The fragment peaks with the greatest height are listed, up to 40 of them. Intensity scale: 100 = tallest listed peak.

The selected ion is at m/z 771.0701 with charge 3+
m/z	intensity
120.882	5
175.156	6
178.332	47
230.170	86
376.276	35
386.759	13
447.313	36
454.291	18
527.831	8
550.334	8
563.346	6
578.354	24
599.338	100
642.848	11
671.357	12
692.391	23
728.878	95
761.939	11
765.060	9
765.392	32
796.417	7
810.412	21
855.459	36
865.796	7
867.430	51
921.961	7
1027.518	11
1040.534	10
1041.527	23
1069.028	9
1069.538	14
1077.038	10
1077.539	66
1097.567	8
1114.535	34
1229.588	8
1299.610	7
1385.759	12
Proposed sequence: (tmt)-GQK(tmt)YFDSGDYNMAK(tmt) [99%]
PTMs: a TMT 6/10/11-plex tag on the N-terminus, a TMT 6/10/11-plex tag on K3 and a TMT 6/10/11-plex tag on K14 | Theoretical neutral mass: 2310.1923 Da | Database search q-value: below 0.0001 | Neutral mass: 2310.188 Da | Order not fixed by the main ion series: G1-K3, Y4-F5
Fragment annotation:
* 599.338 = b6++
* 728.878 = b9++
* 230.170 = tag ion
* 867.430 = b11++
* 447.313 = y2
* 855.459 = y5
* 376.276 = y1
* 1114.535 = y8
* 765.392 = p-NH3+++
* 578.354 = y3
* 692.391 = y4
* 810.412 = b10++
* 386.759 = b3++
* 671.357 = b8++
* 1027.518 = y7
* 642.848 = b7++
* 765.060 = p-H2O+++
* 1229.588 = y9

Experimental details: Sample source (organism): Homo sapiens. Conditions of this sample: material: cultured cells. Proteolytic enzyme: trypsin. Instrument: Orbitrap Fusion Lumos (fragmentation by HCD).